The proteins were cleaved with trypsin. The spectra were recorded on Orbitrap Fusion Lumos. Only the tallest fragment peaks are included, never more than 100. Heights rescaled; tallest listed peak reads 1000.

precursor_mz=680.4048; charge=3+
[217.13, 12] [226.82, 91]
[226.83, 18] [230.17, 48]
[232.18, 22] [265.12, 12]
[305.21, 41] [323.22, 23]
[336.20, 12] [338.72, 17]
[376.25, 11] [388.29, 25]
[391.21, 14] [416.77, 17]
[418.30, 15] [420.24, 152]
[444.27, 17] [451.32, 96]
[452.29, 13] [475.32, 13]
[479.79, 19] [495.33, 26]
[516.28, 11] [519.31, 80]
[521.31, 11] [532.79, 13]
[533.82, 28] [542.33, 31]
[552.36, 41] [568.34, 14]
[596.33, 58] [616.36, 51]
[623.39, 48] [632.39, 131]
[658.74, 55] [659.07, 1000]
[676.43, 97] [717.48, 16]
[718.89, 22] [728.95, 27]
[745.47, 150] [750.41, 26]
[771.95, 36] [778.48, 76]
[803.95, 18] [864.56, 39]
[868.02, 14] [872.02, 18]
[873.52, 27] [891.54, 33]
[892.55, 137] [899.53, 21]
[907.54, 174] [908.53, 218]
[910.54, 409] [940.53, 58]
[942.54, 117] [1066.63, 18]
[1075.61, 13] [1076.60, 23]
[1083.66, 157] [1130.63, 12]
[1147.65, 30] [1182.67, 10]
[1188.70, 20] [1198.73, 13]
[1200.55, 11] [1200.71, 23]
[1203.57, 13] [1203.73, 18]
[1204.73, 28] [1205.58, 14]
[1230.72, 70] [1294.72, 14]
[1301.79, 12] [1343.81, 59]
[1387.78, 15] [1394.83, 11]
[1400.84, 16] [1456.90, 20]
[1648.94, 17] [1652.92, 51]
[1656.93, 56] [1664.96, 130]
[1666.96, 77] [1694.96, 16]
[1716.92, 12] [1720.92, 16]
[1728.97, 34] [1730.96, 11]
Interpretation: (tmtpro)-DVILFPAM(ox)RPQK(tmtpro) (confidence 99%)
PTMs: a TMTpro tag on the N-terminus, oxidation on M8 and a TMTpro tag on K12; Intensity explained: 46%; Backbone bonds with an ion: 8 of 11; Neutral mass: 2038.193 Da
What each peak is:
659.07,parent-CH4SO+++
1083.66,y7-CH4SO
420.24,b1
745.47,b4
892.55,b5
632.39,b3
676.43,y3
451.32,y1
519.31,b2
1230.72,y8-CH4SO
1343.81,y9-CH4SO
305.21,intact tag
864.56,a5
1147.65,y7
1456.90,y10-CH4SO
416.77,y4++
338.72,y3++
717.48,a4
1294.72,y8
1130.63,y7-NH3